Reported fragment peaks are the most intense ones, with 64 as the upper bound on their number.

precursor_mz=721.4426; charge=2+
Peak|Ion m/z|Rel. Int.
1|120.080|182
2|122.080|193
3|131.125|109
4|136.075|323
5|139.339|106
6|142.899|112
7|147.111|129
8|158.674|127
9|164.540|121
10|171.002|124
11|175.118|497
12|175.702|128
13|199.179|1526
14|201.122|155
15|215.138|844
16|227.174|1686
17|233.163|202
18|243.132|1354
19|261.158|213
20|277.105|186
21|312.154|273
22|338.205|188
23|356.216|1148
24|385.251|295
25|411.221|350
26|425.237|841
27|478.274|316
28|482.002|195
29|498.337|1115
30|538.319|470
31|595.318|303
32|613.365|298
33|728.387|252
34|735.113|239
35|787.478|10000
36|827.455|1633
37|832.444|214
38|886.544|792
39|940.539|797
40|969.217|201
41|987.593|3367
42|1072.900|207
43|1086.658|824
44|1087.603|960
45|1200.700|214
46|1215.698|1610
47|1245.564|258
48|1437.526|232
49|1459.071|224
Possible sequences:
#1 ILEVTVPLVGFVR - confident, 99%
Monoisotopic mass: 1440.8704 Da
Explained intensity: 70%
Cleavages seen: 7 of 12
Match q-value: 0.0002
Order taken from the database: P7-V9, G10-V12
Explained peaks: 120.080: imm F | 175.118: y1 | 199.179: a2 | 201.122: internal VT | 215.138: internal LE-CO | 227.174: b2 | 243.132: internal LE | 338.205: b3-H2O | 356.216: b3 | 478.274: y4 | 538.319: b5-H2O | 613.365: internal PLVGFV | 787.478: y7 | 886.544: y8 | 987.593: y9 | 1086.658: y10 | 1215.698: y11

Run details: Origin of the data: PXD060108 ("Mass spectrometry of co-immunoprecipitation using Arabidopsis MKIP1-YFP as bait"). Taxon: Arabidopsis thaliana. The sample was digested using trypsin. Recorded on Q Exactive. Peaks come from MaxQuant's processed lists, in which most multiply charged fragments are given as 1+.